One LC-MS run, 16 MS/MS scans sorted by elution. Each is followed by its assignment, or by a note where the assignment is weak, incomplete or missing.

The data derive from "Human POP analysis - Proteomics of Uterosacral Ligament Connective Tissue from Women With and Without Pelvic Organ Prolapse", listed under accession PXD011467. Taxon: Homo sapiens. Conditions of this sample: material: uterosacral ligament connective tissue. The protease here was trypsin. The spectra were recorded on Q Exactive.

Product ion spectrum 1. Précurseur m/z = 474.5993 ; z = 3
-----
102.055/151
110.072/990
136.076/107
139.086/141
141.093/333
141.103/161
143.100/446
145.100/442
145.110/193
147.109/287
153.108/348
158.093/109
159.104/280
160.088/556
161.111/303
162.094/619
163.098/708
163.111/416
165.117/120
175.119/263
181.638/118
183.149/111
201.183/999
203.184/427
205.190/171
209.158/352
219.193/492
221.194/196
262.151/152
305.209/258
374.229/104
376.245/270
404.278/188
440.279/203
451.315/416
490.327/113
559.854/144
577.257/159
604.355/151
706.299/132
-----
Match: no confident match

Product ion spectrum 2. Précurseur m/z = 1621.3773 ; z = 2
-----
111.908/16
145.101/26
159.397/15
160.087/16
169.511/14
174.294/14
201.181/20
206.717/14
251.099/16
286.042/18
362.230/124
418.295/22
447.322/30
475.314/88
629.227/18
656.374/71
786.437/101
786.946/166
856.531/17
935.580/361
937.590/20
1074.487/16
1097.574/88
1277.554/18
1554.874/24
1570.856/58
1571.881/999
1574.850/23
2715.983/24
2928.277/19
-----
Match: unassigned

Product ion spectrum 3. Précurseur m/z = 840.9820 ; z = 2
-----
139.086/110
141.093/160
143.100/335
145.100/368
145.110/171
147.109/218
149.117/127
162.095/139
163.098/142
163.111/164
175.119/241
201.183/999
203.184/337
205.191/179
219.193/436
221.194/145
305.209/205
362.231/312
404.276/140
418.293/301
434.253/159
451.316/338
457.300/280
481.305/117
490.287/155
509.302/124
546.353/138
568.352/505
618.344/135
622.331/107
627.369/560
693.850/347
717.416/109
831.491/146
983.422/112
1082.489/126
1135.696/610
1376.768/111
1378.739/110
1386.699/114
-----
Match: unassigned

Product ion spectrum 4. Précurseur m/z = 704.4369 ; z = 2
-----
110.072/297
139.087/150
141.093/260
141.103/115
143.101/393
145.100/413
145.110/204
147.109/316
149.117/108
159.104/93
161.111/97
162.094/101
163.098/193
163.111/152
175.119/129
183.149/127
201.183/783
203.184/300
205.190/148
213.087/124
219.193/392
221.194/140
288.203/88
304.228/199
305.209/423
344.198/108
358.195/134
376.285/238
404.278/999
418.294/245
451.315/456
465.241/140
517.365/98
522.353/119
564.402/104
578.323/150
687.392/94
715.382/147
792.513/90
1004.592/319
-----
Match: [iTRAQ8plex]-VPDVELK[iTRAQ8plex]
Chance of being right: 0.30
Competing matches: [iTRAQ8plex]-VPDVEIK[iTRAQ8plex] (0.30)
The sequence fits with Ile and with Leu.
Assignments for the first candidate:
- y1 +K[iTRAQ8plex], 451.315
- y2 +L, 564.402
- y4 +VE, 792.513
- y6 +PD, 1004.592
- b1 +[iTRAQ8plex]-V, 404.278
- a1, 376.285

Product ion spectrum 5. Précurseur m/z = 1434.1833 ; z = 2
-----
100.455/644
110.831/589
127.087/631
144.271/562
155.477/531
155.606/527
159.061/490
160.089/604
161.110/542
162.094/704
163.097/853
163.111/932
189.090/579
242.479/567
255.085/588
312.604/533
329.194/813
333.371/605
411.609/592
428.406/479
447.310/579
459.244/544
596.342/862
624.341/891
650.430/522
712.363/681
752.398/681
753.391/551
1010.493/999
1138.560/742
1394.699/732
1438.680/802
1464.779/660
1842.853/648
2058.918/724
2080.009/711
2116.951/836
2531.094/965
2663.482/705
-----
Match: no peptide assigned

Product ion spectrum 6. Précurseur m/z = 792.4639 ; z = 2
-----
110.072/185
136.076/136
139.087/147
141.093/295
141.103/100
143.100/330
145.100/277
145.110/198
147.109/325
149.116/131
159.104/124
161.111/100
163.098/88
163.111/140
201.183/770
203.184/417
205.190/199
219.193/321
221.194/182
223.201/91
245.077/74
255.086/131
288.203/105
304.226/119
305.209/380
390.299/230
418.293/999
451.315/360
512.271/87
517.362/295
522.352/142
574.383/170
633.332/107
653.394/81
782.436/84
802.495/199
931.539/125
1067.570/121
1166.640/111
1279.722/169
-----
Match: [iTRAQ8plex]-LIEAAEMAK[iTRAQ8plex]
Chance of being right: 0.80
Competing matches: none close
Assignments:
- y1 +K[iTRAQ8plex], 451.315
- y2 +A, 522.352
- y3 +M, 653.394
- y4 +E, 782.436
- y8, 1166.640
- b1 +[iTRAQ8plex]-L, 418.293
- b5, 802.495
- b6 +E, 931.539
- a1, 390.299
- intact tag, 305.209

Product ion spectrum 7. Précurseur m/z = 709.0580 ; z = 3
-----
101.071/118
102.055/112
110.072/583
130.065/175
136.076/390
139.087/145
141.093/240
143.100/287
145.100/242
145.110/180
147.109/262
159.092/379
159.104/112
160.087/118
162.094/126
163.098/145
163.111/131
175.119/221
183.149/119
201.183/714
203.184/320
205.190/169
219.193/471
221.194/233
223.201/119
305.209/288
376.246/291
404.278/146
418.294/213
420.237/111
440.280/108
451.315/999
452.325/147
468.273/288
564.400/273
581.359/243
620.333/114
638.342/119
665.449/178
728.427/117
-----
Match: [iTRAQ8plex]-YIFSDDSSQLTIK[iTRAQ8plex]
Chance of being right: 0.80
Competing matches: none close
Assignments:
- y1 +K[iTRAQ8plex], 451.315
- y2 +I, 564.400
- y3 +T, 665.449
- b1 +[iTRAQ8plex]-Y, 468.273
- b2 +I, 581.359
- b3 +F, 728.427
- a1, 440.280
- immonium Q, 101.071
- immonium Y, 136.076
- intact tag, 305.209

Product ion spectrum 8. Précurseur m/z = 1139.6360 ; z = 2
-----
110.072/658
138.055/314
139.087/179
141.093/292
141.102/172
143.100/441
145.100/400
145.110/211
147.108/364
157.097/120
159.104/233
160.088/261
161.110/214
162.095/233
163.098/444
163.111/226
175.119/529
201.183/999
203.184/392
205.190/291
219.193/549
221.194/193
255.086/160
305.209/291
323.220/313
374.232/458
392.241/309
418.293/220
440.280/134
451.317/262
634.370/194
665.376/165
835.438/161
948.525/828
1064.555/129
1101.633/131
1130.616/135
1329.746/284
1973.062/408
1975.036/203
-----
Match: none found

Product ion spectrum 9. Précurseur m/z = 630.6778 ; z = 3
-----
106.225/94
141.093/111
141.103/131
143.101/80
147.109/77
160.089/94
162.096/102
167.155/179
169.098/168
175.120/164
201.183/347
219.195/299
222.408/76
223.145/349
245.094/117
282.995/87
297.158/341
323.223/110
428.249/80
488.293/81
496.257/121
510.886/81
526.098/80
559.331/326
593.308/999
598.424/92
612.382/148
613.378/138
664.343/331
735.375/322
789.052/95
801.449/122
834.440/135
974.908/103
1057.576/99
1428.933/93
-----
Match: unknown

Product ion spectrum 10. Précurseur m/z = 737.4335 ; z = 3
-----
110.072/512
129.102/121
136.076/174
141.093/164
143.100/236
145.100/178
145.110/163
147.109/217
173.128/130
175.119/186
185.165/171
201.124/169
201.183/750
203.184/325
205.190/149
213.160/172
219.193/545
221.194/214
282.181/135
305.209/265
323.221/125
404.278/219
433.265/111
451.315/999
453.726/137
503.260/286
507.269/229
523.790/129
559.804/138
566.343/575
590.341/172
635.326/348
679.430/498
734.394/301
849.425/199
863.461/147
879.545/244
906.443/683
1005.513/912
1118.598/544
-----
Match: [iTRAQ8plex]-HMVFLGGAVLADIMK[iTRAQ8plex]
Chance of being right: 0.30
Competing matches: none close
Assignments:
- y1 +K[iTRAQ8plex], 451.315
- y14 3+, 590.341
- b7 2+, 523.790
- immonium H, 110.072
Probable second peptide in the scan: [iTRAQ8plex]-SDQVNGVLVLSLLDK[iTRAQ8plex], 3+, precursor 736.77. Ions: b2 507.269, y2 566.343, b3 635.326, y3 679.430, b4 734.394, y5 879.545

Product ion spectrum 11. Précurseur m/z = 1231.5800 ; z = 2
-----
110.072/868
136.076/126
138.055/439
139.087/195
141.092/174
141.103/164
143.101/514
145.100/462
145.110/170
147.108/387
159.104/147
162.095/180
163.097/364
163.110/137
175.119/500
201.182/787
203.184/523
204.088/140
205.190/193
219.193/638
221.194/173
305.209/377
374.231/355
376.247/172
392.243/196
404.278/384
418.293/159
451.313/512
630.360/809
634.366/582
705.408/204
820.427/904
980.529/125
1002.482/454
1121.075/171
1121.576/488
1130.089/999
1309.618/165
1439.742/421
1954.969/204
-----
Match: no reliable match

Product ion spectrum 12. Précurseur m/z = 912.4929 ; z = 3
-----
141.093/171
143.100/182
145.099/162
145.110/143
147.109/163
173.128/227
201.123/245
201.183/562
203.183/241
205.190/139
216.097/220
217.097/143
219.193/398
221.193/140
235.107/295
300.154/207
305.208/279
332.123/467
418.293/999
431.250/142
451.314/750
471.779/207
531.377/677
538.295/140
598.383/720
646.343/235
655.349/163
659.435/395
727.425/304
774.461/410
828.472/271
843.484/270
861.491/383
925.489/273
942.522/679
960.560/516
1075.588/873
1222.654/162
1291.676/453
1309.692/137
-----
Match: none found

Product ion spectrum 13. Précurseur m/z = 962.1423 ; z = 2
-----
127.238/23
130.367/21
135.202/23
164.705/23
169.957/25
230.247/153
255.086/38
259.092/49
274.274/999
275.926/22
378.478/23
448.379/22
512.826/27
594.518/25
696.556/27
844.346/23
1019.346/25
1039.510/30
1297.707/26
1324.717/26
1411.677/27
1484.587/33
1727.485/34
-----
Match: not identified

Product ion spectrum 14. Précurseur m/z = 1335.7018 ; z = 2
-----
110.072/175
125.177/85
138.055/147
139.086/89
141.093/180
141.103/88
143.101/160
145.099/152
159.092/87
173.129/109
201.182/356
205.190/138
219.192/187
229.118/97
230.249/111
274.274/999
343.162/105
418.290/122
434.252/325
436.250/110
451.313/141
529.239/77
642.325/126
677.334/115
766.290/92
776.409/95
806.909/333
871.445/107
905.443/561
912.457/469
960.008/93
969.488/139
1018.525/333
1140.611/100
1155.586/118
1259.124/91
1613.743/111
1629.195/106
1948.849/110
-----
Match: none found

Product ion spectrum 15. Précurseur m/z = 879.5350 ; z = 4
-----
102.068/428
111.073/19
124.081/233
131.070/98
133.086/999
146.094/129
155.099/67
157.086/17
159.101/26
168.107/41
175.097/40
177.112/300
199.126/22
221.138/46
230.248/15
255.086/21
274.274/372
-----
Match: unassigned

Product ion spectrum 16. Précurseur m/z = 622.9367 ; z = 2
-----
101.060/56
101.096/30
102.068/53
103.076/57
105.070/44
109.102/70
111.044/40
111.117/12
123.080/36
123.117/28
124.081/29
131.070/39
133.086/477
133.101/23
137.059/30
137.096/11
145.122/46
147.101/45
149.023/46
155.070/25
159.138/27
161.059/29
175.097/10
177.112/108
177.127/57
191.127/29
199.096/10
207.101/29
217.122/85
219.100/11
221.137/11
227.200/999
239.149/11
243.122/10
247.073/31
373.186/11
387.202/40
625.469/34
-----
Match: unknown